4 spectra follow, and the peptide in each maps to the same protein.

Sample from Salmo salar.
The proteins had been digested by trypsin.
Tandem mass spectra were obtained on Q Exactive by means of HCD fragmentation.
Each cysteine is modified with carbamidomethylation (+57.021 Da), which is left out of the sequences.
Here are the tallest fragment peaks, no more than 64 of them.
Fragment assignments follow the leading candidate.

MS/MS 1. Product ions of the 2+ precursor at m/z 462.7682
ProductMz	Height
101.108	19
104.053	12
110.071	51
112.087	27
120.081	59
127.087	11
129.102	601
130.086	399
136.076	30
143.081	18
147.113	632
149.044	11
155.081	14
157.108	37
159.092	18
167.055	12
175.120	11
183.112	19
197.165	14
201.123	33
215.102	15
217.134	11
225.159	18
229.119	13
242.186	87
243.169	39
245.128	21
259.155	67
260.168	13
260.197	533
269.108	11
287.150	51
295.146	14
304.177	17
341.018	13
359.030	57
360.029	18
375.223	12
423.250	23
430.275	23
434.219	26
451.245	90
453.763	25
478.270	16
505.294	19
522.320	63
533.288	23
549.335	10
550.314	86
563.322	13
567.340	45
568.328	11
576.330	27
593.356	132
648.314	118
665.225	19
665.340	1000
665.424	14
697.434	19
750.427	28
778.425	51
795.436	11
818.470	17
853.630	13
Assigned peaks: y1 (147.113), y2 (260.197), y3 (375.223), b2 (304.177), b3 (451.245), b4 (550.314), b5 (665.340), b6 (778.425), y1-H2O (129.102), y1-NH3 (130.086), y2-H2O (242.186), y2-NH3 (243.169), b2-NH3 (287.150), b3-NH3 (434.219), b4-NH3 (533.288), b5-NH3 (648.314), a3 (423.250), a4 (522.320), a6 (750.427), precursor-H2O^2+ (453.763), DL-CO internal (201.123), VD internal (215.102), DL internal (229.119), FF internal (295.146), immonium K (101.108), immonium R-NH3 (112.087), immonium F (120.081)
Likeliest peptide: RFFVDLK (99%)

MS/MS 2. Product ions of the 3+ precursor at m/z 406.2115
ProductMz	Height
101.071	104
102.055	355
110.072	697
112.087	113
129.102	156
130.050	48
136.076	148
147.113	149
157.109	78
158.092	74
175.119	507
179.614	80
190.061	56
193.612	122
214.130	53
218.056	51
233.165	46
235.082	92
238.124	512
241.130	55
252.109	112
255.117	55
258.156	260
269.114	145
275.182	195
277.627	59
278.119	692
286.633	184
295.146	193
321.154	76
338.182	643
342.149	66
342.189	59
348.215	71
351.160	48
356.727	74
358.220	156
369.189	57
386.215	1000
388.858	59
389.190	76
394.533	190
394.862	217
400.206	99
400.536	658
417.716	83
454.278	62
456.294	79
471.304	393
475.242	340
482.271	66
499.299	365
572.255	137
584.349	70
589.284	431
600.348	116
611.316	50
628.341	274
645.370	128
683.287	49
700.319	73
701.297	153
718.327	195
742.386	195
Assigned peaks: y1 (175.119), y2 (338.182), y3 (475.242), y3^2+ (238.124), y4 (589.284), y4^2+ (295.146), y5 (718.327), b2 (258.156), b3 (386.215), b3^2+ (193.612), b4 (499.299), b5 (628.341), b6 (742.386), y1-H2O (157.109), y1-NH3 (158.092), y2-NH3 (321.154), y4-NH3 (572.255), y4-NH3^2+ (286.633), y5-H2O (700.319), y5-NH3 (701.297), b2-NH3 (241.130), b3-NH3 (369.189), b4-NH3 (482.271), b5-NH3 (611.316), a3 (358.220), a4 (471.304), a5 (600.348), precursor-H2O^3+ (400.206), precursor-NH3^3+ (400.536), NH internal (252.109), immonium Q (101.071), immonium E (102.055), immonium H (110.072), immonium R-NH3 (112.087), immonium Y (136.076)
Likeliest peptide: RTQLENHYR (99%)

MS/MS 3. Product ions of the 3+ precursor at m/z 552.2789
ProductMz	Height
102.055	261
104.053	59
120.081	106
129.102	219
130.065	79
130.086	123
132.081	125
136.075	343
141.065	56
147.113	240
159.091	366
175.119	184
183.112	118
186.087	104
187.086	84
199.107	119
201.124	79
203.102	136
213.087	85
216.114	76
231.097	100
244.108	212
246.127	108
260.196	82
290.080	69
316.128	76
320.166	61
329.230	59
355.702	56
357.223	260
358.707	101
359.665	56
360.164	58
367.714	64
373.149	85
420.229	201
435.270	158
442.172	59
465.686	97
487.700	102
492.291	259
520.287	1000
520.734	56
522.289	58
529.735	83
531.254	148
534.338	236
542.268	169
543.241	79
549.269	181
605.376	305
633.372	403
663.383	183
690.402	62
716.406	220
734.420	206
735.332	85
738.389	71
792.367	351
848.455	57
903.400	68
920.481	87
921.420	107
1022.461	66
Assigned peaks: y1 (147.113), y2 (260.196), y3 (420.229), y4 (549.269), y6 (792.367), y7 (921.420), y8 (1022.461), b3 (357.223), b4 (520.287), b5 (633.372), b6 (734.420), b6^2+ (367.714), b8 (920.481), y1-H2O (129.102), y1-NH3 (130.086), y4-H2O (531.254), y5-NH3^2+ (359.665), y7-H2O (903.400), b6-H2O (716.406), b6-H2O^2+ (358.707), a3 (329.230), a4 (492.291), a5 (605.376), SL-H2O internal (183.112), SL internal (201.124), TE-CO internal (203.102), TE-H2O internal (213.087), GW-CO internal (216.114), TE internal (231.097), GW internal (244.108), EC internal (290.080), WE internal (316.128), EGW internal (373.149), immonium E (102.055), immonium Y (136.075), immonium W (159.091)
Likeliest peptide: RSLYITEGWECIK (99%)
Apparently also in the isolation window: YIHGAPVANAEVFLR (3+, m/z 552.97): y1 (175.119), y3 (435.270), y4 (534.338), b5 (542.268), y5 (663.383), b7 (738.389)

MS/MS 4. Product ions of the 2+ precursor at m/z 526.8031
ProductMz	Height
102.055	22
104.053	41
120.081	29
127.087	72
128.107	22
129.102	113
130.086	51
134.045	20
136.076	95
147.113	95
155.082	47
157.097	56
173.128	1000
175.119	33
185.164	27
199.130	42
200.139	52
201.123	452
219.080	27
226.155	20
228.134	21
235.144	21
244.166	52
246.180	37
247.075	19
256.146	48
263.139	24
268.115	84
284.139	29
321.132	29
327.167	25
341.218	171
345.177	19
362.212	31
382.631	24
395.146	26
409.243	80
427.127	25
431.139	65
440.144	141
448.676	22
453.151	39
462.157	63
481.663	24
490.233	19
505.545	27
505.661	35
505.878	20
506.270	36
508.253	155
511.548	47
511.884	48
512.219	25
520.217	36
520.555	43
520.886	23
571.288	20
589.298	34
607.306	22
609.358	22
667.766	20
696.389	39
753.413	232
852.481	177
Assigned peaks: y1 (147.113), y2 (246.180), y3 (409.243), y5 (609.358), y6 (696.389), y7 (753.413), y8 (852.481), b2 (201.123), y1-H2O (129.102), y1-NH3 (130.086), a2 (173.128), VG internal (157.097), YV-CO internal (235.144), YV internal (263.139), GSSI internal (345.177), immonium Y (136.076)
Likeliest peptide: SLVGSSIYVK (99%)

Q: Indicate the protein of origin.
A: Venom factor isoform X1 (LOC106592053, A0ABM3DZ83).